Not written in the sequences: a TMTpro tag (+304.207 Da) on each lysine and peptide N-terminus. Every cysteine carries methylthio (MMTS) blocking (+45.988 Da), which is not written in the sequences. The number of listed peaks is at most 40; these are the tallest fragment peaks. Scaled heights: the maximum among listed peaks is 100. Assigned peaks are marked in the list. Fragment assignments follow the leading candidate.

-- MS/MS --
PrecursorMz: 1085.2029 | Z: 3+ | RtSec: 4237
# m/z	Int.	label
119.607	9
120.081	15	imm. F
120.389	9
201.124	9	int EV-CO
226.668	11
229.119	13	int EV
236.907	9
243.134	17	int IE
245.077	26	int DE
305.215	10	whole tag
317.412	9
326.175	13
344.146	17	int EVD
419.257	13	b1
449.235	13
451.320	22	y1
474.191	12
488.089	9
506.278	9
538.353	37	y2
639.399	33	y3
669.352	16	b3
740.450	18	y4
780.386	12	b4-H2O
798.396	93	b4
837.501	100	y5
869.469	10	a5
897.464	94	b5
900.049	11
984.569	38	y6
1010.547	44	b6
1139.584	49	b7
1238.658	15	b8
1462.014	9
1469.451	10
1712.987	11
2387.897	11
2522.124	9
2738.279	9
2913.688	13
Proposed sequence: NYSEVIEVDESDVEEDIFPTTSK
Estimated probability: 0.99
Formula: C130[13C]14H223N27[15N]4O53
Monoisotopic mass: 3252.6059 Da
Mass error: -5.8 ppm
Bond coverage: 13 of 22
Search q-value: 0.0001
Taxon: Homo sapiens
Observed mass: 3252.587 Da
Residues whose order the peaks leave open: Y2-S3, D9-I17

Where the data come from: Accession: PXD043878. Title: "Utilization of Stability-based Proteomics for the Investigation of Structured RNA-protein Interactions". Material from Homo sapiens was analysed. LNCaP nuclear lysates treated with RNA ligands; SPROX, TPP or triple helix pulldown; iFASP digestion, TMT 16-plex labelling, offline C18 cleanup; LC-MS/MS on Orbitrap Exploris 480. Proteolytic enzyme: trypsin. MS instrument: Orbitrap Exploris 480 | fragmentation: HCD.